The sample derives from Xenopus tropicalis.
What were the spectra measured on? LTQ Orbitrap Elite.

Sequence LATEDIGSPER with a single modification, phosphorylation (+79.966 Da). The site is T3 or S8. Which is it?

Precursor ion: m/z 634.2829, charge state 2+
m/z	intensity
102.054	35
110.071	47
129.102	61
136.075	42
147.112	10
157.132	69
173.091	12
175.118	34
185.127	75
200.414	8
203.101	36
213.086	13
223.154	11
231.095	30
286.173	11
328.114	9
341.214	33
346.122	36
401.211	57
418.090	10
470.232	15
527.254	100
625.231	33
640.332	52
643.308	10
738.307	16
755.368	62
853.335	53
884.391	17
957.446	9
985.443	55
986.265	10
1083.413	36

ion(s): y5 at 625.231, y6 at 738.307 and y7 at 853.335 | fits: S8 | does not fit: T3. S8 bears the modification, and the peptide is LATEDIGS(ph)PER.

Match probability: 99%
Fragment annotation: 175.118 is y1; 401.211 is y3; 625.231 is y5; 738.307 is y6; 853.335 is y7; 1083.413 is y9; 185.127 is b2; 286.173 is b3; 643.308 is b6; 470.232 is y4-H3PO4; 527.254 is y5-H3PO4; 640.332 is y6-H3PO4; 755.368 is y7-H3PO4; 884.391 is y8-H3PO4; 985.443 is y9-H3PO4; 157.132 is a2; 173.091 is int. AT; 203.101 is int. TE-CO; 213.086 is int. TE-H2O; 231.095 is int. TE; 328.114 is int. TED-H2O; 346.122 is int. TED; 102.054 is Imm-E